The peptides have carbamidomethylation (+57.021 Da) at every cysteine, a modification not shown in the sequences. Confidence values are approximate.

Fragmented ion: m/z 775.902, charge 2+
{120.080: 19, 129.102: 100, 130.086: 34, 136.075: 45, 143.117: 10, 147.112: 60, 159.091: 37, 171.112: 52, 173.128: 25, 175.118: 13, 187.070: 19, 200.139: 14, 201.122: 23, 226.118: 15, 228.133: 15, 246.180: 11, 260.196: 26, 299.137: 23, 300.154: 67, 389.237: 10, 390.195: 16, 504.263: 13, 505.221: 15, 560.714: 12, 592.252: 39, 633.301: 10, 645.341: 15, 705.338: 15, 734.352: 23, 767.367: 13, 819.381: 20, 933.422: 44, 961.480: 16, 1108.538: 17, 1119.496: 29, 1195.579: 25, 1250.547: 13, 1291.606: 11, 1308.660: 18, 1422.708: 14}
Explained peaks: 147.112: y_1; 260.196: y_2; 389.237: y_3; 504.263: y_4; 633.301: y_5; 734.352: y_6; 961.480: y_8; 1108.538: y_9; 1195.579: y_10; 1308.660: y_11; 1422.708: y_12; 1291.606: b_11; 129.102: y_1-H2O; 130.086: y_1-NH3; 226.118: b_2-NH3; 120.080: Imm-F
Match: KNLSFNITEDELK
Confidence: 99%
Next best: none
Calculated mass: 1549.7988 Da | Share of listed intensity explained: 41% | Bonds covered: 11 of 12 | Protein: Nucleolin (Ncl, P09405) | Cleavage: one end was not made by the enzyme

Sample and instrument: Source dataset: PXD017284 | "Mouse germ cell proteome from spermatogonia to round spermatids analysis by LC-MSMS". Origin (species): Mus musculus. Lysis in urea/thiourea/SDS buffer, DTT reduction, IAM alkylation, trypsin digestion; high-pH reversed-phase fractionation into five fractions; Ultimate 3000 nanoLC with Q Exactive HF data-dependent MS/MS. Sample details: material: male germ cells; fraction: fraction 1. Protease for the digest: trypsin. Instrument used: Q Exactive HF. Fragmentation used: HCD.